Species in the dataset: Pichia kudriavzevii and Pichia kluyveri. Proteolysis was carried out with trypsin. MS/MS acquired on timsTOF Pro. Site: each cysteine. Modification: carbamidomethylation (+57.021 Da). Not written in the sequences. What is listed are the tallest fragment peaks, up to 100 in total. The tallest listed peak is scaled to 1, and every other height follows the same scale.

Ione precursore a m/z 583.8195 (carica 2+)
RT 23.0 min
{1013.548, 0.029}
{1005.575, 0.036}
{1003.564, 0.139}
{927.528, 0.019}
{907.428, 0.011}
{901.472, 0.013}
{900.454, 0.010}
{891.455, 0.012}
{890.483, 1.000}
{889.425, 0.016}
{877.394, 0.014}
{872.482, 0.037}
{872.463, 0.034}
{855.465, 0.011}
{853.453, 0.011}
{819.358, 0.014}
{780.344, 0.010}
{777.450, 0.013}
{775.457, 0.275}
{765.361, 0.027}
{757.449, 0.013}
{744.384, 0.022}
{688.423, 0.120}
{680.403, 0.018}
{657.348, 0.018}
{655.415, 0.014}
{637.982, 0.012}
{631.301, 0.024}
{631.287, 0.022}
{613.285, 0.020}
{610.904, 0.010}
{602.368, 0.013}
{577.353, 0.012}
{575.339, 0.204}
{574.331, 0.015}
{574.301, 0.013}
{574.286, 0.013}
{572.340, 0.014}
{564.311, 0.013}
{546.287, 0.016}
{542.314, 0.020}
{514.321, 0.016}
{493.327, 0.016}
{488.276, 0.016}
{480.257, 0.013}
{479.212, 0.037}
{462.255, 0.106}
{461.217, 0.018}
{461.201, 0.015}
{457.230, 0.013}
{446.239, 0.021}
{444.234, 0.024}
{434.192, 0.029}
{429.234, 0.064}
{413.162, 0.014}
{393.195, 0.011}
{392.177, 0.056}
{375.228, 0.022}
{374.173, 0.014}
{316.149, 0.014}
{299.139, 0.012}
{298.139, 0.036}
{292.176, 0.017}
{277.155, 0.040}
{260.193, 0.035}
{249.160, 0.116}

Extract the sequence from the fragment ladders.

The precursor m/z of 583.8195 at charge 2+ translates to a neutral mass of 1165.624 Da.

Beginning at water plus a proton (19.018), read the y ions from the C-terminus:
y2 260.193: +241.175 = a gap that could be K + L/I
y3 375.228: +115.035 = D
y4 462.255: +87.027 = S
y5 575.339: +113.084 = L/I
y6 688.423: +113.084 = L/I
y7 775.457: +87.034 = S
y8 890.483: +115.026 = D
y9 1003.564: +113.081 = L/I
Interval from the last y ion to the full peptide (MH+): 163.07 = Y

b series, reading in from the N-terminus, initial value a proton (1.007):
b2 277.155: +276.148 = a gap that could be L/I + Y
b3 392.177: +115.022 = D
b4 479.212: +87.035 = S
b? 907.428: +428.216 = an open gap
From the last b ion up to MH+ less water: 241.19 = a gap that could be K + L/I

That gives YLDSLLSD[241.175 Da]; these steps do not settle the rest. Read L as L or I.

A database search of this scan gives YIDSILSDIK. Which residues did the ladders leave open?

IK weighs 241.179, for the gap of 241.175.
Whole peptide: calculated 1165.623 Da, measured 1165.624.

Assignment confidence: very high, 99%
Explained peaks: 249.160 (a(2)), 260.193 (y(2)), 277.155 (b(2)), 298.139 (int(IDS-H2O)), 316.149 (int(IDS)), 374.173 (b(3)-H2O), 375.228 (y(3)), 392.177 (b(3)), 429.234 (int(IDSI)), 461.201 (b(4)-H2O), 462.255 (y(4)), 479.212 (b(4)), 574.286 (b(5)-H2O), 575.339 (y(5)), 688.423 (y(6)), 757.449 (y(7)-H2O), 775.457 (y(7)), 872.482 (y(8)-H2O), 889.425 (b(8)-H2O), 890.483 (y(8)), 907.428 (b(8)), 1003.564 (y(9))